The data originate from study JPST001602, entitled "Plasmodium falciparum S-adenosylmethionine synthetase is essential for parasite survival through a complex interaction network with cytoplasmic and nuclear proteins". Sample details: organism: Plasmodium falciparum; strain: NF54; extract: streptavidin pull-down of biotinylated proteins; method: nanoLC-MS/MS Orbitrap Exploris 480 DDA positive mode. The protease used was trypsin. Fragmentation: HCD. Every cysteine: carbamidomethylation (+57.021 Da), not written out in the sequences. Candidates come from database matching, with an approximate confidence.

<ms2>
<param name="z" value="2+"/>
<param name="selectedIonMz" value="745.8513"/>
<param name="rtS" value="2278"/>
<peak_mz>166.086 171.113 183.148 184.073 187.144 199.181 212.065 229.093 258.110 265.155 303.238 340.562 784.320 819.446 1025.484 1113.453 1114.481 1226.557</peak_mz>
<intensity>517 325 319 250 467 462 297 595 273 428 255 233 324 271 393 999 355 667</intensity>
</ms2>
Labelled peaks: 166.086: y1; 265.155: y2; 229.093: b2; 1113.453: b10; 1226.557: b11; 212.065: b2-NH3
Likeliest peptide: NNVDEEHGFALVF
Confidence: highly likely
Chemical formula: C67H95N17O22; Error: +2.9 ppm; Intensity explained: 47%; Backbone bonds with an ion: 4 of 12; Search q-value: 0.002; Observed mass: 1489.688 Da; Termini: one end was not made by the enzyme; Stretches of unproven order: V3-A10